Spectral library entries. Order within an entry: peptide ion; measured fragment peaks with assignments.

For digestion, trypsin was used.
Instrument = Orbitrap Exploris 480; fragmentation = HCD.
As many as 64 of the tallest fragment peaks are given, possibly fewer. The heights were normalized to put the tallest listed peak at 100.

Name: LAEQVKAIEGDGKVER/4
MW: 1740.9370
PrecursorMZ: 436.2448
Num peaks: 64
101.072 15 immonium Q
102.056 8 immonium E
104.053 49
113.072 8
120.081 6
129.066 6
129.103 46
157.135 18 a2
173.093 9
175.119 32 y1
185.130 11 b2
187.146 7
197.166 8
200.141 8
210.127 13
212.103 6
217.139 7
289.134 6
294.679 15 y5 2+
304.165 7 y2
306.161 54
313.224 19
314.100 6
322.176 6
324.212 7
329.148 6 internal AEQ
380.706 12 y7 2+
382.248 10
399.274 10
400.260 9
400.718 6
403.231 16 y3
417.286 12
419.246 100
427.750 6
471.265 10
471.594 6
493.276 6
513.946 17
514.279 21
519.951 9 y14 3+
527.322 21
537.285 8 y10 2+
543.629 26 y15 3+
550.287 31
568.350 9
571.321 6 y5-NH3
588.349 8 y5
601.335 16 y11 2+
607.309 35
650.868 6 y12 2+
651.381 6 b6-H2O
664.332 41
700.365 6
703.377 6 y6
722.358 6
739.379 14
740.370 7
757.385 24
760.400 14 y7
779.352 24
870.419 7
888.437 6
889.449 11 y8
ID confidence: very high, 99%

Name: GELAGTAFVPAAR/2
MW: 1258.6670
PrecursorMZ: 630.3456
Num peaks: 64
110.072 3
120.081 5 immonium F
129.103 10
136.076 4
141.067 4
143.118 4
157.098 3
157.135 5 internal LA-CO
159.078 11 a2
175.120 12 y1
183.149 5
185.130 6 internal LA
187.072 39 b2
187.145 5
188.104 4
211.145 5
212.105 3
213.087 3
242.151 3 internal LAG
258.110 4
272.163 5 a3
283.144 4
288.204 4
300.157 45 b3
315.133 4
325.189 4
326.173 4
343.201 5 a4
371.196 8 b4
397.221 10 y4-NH3
400.221 3
414.248 51 y4
416.180 3
422.248 3
436.244 6 y9-H2O 2+
471.762 4 y10-H2O 2+
501.268 4 a6
511.253 6 b6-H2O
513.317 22 y5
521.813 4
522.311 12
528.307 6 y11-H2O 2+
529.270 4 b6
582.293 7 b7-H2O
621.343 6 precursor-H2O 2+
660.386 63 y6
718.392 4
719.391 7
720.393 8
731.424 55 y7
832.473 37 y8
841.484 3
842.489 9
843.489 12
871.483 18 y9-H2O
889.494 100 y9
942.522 13 y10-H2O
943.511 5 y10-NH3
946.564 4
960.532 56 y10
1042.619 4
1043.616 13
1073.617 6 y11
1159.582 4
ID confidence: very high, 99%

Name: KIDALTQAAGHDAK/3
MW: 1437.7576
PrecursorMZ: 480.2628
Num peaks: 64
101.071 14 immonium Q
104.053 5
110.072 3 immonium H
129.103 33 y1-H2O
130.087 12 y1-NH3
147.113 22 y1
153.067 5
170.093 31
173.129 6
175.119 8
187.145 5
201.124 4 y2-NH3
218.097 27
218.151 12 y2
229.066 6
230.115 3
246.092 17
260.198 7
300.157 6 internal IDA
303.179 4
310.117 5 internal GHD
312.691 6 b6-H2O 2+
313.087 4
329.130 11
347.141 6
376.722 4 b7-H2O 2+
381.153 5 internal AGHD
381.214 3
428.253 7 b4
431.236 10
452.192 6
455.220 5
463.240 4
470.240 4 y4
471.760 6
502.276 52
513.341 6 a5
523.228 3
527.259 14 y5
541.336 14 b5
563.225 3
586.258 15
587.263 22
598.295 19 y6
615.360 47
624.375 8 b6-H2O
625.368 3
642.384 6 b6
669.335 23 y7
672.356 5
698.399 4
699.349 14
700.348 25
716.409 100
761.421 10
770.448 6 b7
780.366 9 y8-NH3
785.439 11
797.399 4 y8
812.433 4
813.433 23
847.447 3
857.435 20
898.437 5 y9
ID confidence: very high, 99%